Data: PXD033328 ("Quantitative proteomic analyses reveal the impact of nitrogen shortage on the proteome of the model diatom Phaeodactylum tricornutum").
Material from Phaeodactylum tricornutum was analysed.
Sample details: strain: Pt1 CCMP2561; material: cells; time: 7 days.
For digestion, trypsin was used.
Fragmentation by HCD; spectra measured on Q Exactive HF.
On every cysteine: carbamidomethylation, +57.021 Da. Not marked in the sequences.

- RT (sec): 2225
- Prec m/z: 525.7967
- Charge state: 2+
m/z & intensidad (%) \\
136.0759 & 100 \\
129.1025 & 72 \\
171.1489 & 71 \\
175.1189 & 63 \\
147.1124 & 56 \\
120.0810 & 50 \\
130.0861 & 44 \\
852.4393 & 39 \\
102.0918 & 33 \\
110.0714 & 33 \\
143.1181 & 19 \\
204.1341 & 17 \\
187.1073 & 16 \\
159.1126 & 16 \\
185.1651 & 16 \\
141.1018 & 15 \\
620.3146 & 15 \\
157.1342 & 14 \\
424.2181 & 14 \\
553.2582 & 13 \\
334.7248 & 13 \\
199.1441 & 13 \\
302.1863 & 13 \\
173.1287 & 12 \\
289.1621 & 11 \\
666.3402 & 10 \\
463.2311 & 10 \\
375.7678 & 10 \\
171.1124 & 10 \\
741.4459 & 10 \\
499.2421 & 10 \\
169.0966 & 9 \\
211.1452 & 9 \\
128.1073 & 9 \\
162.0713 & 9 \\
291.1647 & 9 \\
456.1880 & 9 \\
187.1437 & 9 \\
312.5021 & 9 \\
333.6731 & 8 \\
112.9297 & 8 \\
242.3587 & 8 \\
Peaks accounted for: y1-H2O at 129.1025, y1-NH3 at 130.0861, imm. Y at 136.0759, y1 at 147.1124, a2 at 171.1489, b2 at 199.1441, y6²⁺ at 333.6731, y4 at 424.2181, y5 at 553.2582, y6 at 666.3402, y8 at 852.4393
Shortlist:
1. VVSVLEGGYK: high
Bonds covered: 5 of 9
From protein: Histone deacetylase domain-containing protein (PTTT1_LOCUS42302, A0A8J9X7D4)
Species: Phaeodactylum tricornutum